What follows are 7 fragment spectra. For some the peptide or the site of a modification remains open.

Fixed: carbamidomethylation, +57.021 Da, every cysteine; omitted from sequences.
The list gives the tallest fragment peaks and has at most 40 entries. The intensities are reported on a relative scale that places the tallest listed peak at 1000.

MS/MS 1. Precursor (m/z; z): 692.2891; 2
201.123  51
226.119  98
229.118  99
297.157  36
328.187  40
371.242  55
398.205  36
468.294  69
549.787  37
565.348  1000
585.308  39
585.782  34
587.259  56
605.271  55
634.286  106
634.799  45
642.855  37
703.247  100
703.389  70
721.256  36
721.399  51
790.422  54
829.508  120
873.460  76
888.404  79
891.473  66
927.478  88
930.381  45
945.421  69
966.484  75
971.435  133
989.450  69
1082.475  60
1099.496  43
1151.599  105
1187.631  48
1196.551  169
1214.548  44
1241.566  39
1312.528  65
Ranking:
  APQTS[Phospho]SS[Phospho]PPPVR, probability 0.75
  APQTS[Phospho]S[Phospho]SPPPVR, probability 0.20
Same sequence; the site is what is uncertain.
Ion assignments, assuming the first: 371.242 is y3 +PVR, 468.294 is y4 +P, 565.348 is y5 +P, 1312.528 is y11, 297.157 is b3 +APQ, 398.205 is b4 +T, 721.399 is y7-H3PO4, 888.404 is y8-H3PO4, 989.450 is y9-H3PO4, 721.256 is b7-H3PO4, 226.119 is int. PQ

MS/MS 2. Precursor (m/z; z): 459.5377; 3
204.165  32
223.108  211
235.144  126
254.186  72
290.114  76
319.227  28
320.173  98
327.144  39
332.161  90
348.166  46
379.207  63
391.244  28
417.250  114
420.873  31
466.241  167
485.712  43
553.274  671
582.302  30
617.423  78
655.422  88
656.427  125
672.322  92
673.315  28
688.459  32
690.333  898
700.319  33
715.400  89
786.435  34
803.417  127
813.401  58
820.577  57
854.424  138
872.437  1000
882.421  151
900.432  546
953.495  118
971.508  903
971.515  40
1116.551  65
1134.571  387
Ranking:
  GSYVS[Phospho]IHSSGFR, probability 0.99
Modifications: phosphorylation on S5; Intensity explained: 63%
Ion assignments: 379.207 is y3 +GFR, 466.241 is y4 +S, 553.274 is y5 +S, 690.333 is y6 +H, 803.417 is y7 +I, 485.712 is y8(2+) +S[Phospho], 672.322 is y6-H2O, 872.437 is y8-H3PO4, 971.508 is y9-H3PO4, 1134.571 is y10-H3PO4, 290.114 is b3-H2O

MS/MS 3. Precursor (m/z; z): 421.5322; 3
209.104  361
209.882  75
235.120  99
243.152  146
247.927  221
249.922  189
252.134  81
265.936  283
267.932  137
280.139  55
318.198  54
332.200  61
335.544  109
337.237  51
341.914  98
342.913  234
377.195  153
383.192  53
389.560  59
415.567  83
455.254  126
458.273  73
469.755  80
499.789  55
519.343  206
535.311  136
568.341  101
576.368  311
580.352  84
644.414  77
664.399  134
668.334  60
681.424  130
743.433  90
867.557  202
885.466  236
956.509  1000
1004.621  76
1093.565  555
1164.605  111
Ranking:
  AHASLMS[Phospho]PGRR, probability 0.70
  AHAS[Phospho]LMSPGRR, probability 0.20
Same sequence; the site is what is uncertain.
Ion assignments, assuming the first: 243.152 is y4(2+), 209.104 is b2 +AH, 280.139 is b3 +A, 885.466 is y8-H3PO4, 956.509 is y9-H3PO4, 1093.565 is y10-H3PO4

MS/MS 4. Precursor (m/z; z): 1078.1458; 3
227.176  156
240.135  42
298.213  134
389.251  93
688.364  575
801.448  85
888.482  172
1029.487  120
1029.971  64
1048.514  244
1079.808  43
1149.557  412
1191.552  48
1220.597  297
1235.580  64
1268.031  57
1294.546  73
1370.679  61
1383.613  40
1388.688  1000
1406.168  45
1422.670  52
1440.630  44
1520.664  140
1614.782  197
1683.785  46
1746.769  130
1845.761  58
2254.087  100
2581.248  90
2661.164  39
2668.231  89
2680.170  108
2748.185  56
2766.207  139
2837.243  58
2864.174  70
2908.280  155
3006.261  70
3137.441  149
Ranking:
  LLAASGSNS[Phospho]PTRSES[Phospho]PEPAATCSLPSDLTR, probability 0.45
  LLAASGS[Phospho]NSPTRSES[Phospho]PEPAATCSLPSDLTR, probability 0.15
  LLAAS[Phospho]GSNSPTRSES[Phospho]PEPAATCSLPSDLTR, probability 0.15
  LLAASGSNS[Phospho]PTRS[Phospho]ESPEPAATCSLPSDLTR, probability 0.05
Same sequence; the site is what is uncertain.
Ion assignments, assuming the first: 389.251 is y3 +LTR, 688.364 is y6 +PSD, 801.448 is y7 +L, 888.482 is y8 +S, 1048.514 is y9 +C, 1149.557 is y10 +T, 1220.597 is y11 +A, 1388.688 is y13 +PA, 1614.782 is y15 +PE, 2864.174 is y26, 3006.261 is y28 +AA, 227.176 is b2 +LL, 298.213 is b3 +A, 1235.580 is b12, 1370.679 is y13-H2O, 2254.087 is y21-H3PO4, 2766.207 is y26-H3PO4, 1383.613 is y26-H3PO4(2+), 2837.243 is y27-H3PO4, 2908.280 is y28-H3PO4, 1520.664 is b15-H3PO4, 1746.769 is b17-H3PO4, 240.135 is int. PAA

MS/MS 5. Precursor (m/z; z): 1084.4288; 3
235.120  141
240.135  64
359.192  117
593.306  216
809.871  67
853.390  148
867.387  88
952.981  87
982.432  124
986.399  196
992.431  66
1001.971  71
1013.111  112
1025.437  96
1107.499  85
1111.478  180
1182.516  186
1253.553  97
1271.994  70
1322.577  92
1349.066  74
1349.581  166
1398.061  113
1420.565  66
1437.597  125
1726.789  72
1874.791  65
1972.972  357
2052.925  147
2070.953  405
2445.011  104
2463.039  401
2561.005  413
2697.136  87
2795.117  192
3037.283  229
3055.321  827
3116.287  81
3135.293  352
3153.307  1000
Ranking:
  GSLTPHPAACDKDGQT[Phospho]DS[Phospho]AAEESSSQETSK, probability 0.90
Modifications: phosphorylation on T16 and phosphorylation on S18; Intensity explained: 34%
Ion assignments: 853.390 is y8, 982.432 is y9 +E, 1111.478 is y10 +E, 1182.516 is y11 +A, 1253.553 is y12 +A, 1420.565 is y13 +S[Phospho], 359.192 is b4, 593.306 is b6 +PH, 1107.499 is b11, 1322.577 is y13-H3PO4, 1437.597 is y14-H3PO4, 2561.005 is y24-H3PO4, 2795.117 is y26-H3PO4, 1398.061 is y26-H3PO4(2+), 240.135 is b3-H2O, 809.871 is b16-H3PO4(2+), 867.387 is b17-H3PO4(2+), 986.399 is b19-H3PO4(2+)

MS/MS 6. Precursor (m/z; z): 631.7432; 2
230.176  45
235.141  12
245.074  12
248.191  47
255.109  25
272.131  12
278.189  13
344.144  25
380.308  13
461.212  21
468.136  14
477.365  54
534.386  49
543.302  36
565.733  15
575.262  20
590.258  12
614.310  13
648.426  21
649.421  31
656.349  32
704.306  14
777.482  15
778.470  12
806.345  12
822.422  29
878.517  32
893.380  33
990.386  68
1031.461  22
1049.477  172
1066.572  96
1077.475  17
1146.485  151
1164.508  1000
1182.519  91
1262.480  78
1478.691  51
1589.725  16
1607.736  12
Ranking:
  DRSFS[Phospho]ENGDR, probability 0.65
  DRS[Phospho]FSENGDR, probability 0.35
Same sequence; the site is what is uncertain.
Ion assignments, assuming the first: 461.212 is y4, 590.258 is y5 +E, 272.131 is b2 +DR, 806.345 is y7-H3PO4, 893.380 is y8-H3PO4, 1049.477 is y9-H3PO4, 255.109 is b2-NH3, 575.262 is b5-H3PO4, 704.306 is b6-H3PO4, 990.386 is b9-H3PO4, 1262.480 is parent

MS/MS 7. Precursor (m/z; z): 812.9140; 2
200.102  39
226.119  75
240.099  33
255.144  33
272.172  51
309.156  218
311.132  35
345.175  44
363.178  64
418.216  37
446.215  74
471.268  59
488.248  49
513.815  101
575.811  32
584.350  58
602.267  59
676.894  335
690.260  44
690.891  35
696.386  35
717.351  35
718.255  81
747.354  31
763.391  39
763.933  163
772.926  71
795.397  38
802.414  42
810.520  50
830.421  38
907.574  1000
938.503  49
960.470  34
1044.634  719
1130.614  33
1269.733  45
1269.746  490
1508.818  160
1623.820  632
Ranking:
  SST[Phospho]PQHPLLLAQPR, probability 0.90
  S[Phospho]STPQHPLLLAQPR, probability 0.10
Same sequence; the site is what is uncertain.
Modifications: phosphorylation on T3; Intensity explained: 63%
Ion assignments, assuming the first: 272.172 is y2 +PR, 471.268 is y4 +AQ, 584.350 is y5 +L, 810.520 is y7 +LL, 907.574 is y8 +P, 1044.634 is y9 +H, 1269.746 is y11 +PQ, 718.255 is b6, 255.144 is y2-NH3, 676.894 is y12-H3PO4(2+), 830.421 is b8-H3PO4, 717.351 is b13-NH3(2+), 690.260 is a6, 763.933 is parent-H3PO4(2+), 200.102 is int. AQ, 226.119 is int. PQ, 363.178 is int. PQH

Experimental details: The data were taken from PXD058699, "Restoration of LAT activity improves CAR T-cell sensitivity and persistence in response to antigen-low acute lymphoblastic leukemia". The biological material was derived from Homo sapiens. The digest was prepared with trypsin. MS used: Q Exactive HF-X. Fragments with a clear isotope pattern were recalculated as singly charged ions.